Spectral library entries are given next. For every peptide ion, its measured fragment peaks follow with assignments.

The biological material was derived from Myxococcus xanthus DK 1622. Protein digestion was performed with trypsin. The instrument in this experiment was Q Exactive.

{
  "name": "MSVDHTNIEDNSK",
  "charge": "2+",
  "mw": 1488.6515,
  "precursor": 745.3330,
  "ms2": [[104.05, 46, "imm(M)"], [110.07, 62, "imm(H)"], [129.10, 85, "y1-18"], [130.09, 33, "y1-17"], [146.06, 18], [147.11, 73, "y1"], [191.08, 40, "a2"], [201.07, 23, "b2-18"], [216.13, 28, "y2-18"], [219.08, 67, "b2"], [234.14, 100, "y2"], [241.08, 16], [244.17, 24], [253.09, 27, "int(DH)"], [258.11, 27], [259.09, 15], [300.14, 31, "b3-18"], [302.13, 17, "int(SVD)"], [331.16, 23, "y3-17"], [340.15, 19], [348.19, 74, "y3"], [352.16, 14, "int(VDH)"], [403.23, 9], [433.18, 16, "b4"], [446.19, 15, "y4-17"], [463.21, 54, "y4"], [520.24, 22, "y9-18^2"], [529.25, 23, "y9^2"], [542.24, 44, "a5"], [564.73, 15], [569.25, 20], [570.23, 38, "b5"], [577.76, 20, "y10-18^2"], [586.77, 26, "y10^2"], [587.26, 17], [592.26, 53, "y5"], [618.32, 22], [627.28, 17], [636.30, 22, "y11^2"], [653.27, 9, "b6-18"], [670.80, 17, "y12-18^2"], [671.29, 38, "b6"], [679.82, 34, "y12^2"], [705.34, 26, "y6"], [717.38, 22], [736.33, 56, "precursor-18^2"], [736.82, 50, "precursor-17^2"], [767.31, 16, "b7-18"], [785.32, 31, "b7"], [819.38, 55, "y7"], [845.45, 30], [846.44, 34], [880.39, 15, "b8-18"], [898.41, 36, "b8"], [920.43, 78, "y8"], [1004.51, 19], [1027.45, 19, "b9"], [1057.49, 36, "y9"], [1058.47, 14], [1133.57, 8], [1142.48, 37, "b10"], [1143.46, 15], [1172.51, 42, "y10"], [1232.62, 14]]
}
P(correct): 99%

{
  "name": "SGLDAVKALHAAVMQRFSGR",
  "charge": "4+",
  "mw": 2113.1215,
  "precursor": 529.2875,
  "ms2": [[159.08, 13, "int(DA-28)"], [159.09, 29], [171.11, 26, "int(GL)"], [171.15, 8], [175.12, 40, "y1"], [187.07, 23, "int(DA)"], [197.13, 8], [201.12, 8, "int(LD-28)"], [229.12, 17, "int(LD)"], [243.13, 16], [258.14, 11, "b3"], [263.14, 28], [286.14, 18, "int(GLD)"], [300.16, 9, "int(LDA)"], [360.24, 19], [373.17, 10, "b4"], [420.55, 21, "y11^3"], [444.21, 8, "b5"], [465.00, 8, "y17^4"], [481.08, 19], [481.28, 16], [481.47, 15], [481.93, 8, "y13^3"], [482.26, 10, "y13^3 iso1"], [485.27, 9], [490.76, 12, "y8^2"], [493.52, 10], [507.53, 9, "y19^4"], [524.62, 35, "y14^3"], [525.29, 13], [526.28, 38, "y9^2"], [551.57, 11], [551.82, 9], [557.64, 18, "y15^3"], [561.80, 76, "y10^2"], [572.31, 9], [576.83, 22], [577.08, 26], [581.33, 25, "y16^3"], [596.59, 24], [596.84, 29], [597.09, 31], [600.85, 21], [601.09, 100], [601.34, 84], [619.67, 57, "y17^3"], [621.81, 8, "y11-17^2"], [630.32, 70, "y11^2"], [643.87, 8], [656.38, 14], [657.37, 14, "y18^3"], [657.69, 14], [672.34, 10], [676.37, 11, "y19^3"], [681.37, 12], [686.87, 49, "y12^2"], [697.38, 8], [722.38, 90, "y13^2"], [729.74, 8], [743.09, 8], [762.76, 8], [786.43, 54, "y14^2"], [830.49, 8], [835.97, 8, "y15^2"]]
}
P(correct): 99%

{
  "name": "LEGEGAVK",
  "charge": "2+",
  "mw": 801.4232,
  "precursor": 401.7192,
  "ms2": [[66.65, 5], [70.07, 16], [72.08, 7, "imm(V)"], [84.05, 1, "imm(E-18)"], [84.08, 3, "imm(K-17)"], [86.10, 100, "imm(L/I)"], [102.06, 8, "imm(E)"], [110.07, 4], [129.10, 5, "y1-18"], [130.09, 3, "y1-17"], [147.11, 8, "y1"], [157.13, 10], [169.10, 1], [175.12, 5], [185.13, 3], [186.09, 1], [187.07, 1, "int(EG)"], [187.14, 3], [197.13, 2], [199.11, 2], [215.14, 31, "a2"], [227.10, 1], [228.14, 1, "int(GAV)"], [228.17, 1, "y2-18"], [243.13, 10, "b2"], [244.09, 3, "int(GEG)"], [246.18, 7, "y2"], [287.14, 3], [294.66, 3], [309.15, 12], [315.13, 6, "int(GEGA)"], [317.22, 1, "y3"], [355.12, 2], [374.24, 5, "y4"], [386.20, 3], [391.19, 3], [414.20, 2], [426.16, 2], [442.28, 1], [444.17, 1], [503.29, 2, "y5"], [520.24, 3], [560.30, 25, "y6"], [588.31, 2], [617.29, 8], [671.33, 4, "y7-18"], [689.35, 13, "y7"]]
}
P(correct): 99%